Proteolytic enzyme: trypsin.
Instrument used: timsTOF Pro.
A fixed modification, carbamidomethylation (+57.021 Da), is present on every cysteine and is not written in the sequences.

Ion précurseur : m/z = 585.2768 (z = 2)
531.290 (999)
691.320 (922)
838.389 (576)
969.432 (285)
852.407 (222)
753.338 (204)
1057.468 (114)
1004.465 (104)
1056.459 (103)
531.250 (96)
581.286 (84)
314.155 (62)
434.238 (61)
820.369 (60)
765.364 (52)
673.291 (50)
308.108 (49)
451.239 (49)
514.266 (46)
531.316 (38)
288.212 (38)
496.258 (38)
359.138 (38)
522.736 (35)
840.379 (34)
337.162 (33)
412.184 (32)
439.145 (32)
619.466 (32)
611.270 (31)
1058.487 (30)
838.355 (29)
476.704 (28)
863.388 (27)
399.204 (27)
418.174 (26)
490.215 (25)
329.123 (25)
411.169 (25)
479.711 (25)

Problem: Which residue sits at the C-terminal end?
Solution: The residue is arginine (R).

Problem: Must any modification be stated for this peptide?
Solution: No reportable modification.

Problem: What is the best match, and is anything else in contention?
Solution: LSMFCPTASR [0.99]

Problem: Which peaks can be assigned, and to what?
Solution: int(FC) 308.108; b3-H2O 314.155; y6-H2O++ 337.162; int(CPT) 359.138; y4 434.238; int(MFC) 439.145; y8-NH3++ 476.704; y5-NH3 514.266; y5 531.290; y6 691.320; y7 838.389; y8 969.432; y9 1056.459; y9 M+1 1057.468

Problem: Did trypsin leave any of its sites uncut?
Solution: Missed cleavages: none.

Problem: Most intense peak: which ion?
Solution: m/z 531.290, ion y5, the last 5 residues (PTASR), charge 1+.

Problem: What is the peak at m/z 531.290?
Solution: Ion y5 is the peak at m/z 531.290: the last 5 residues (PTASR), charge 1+.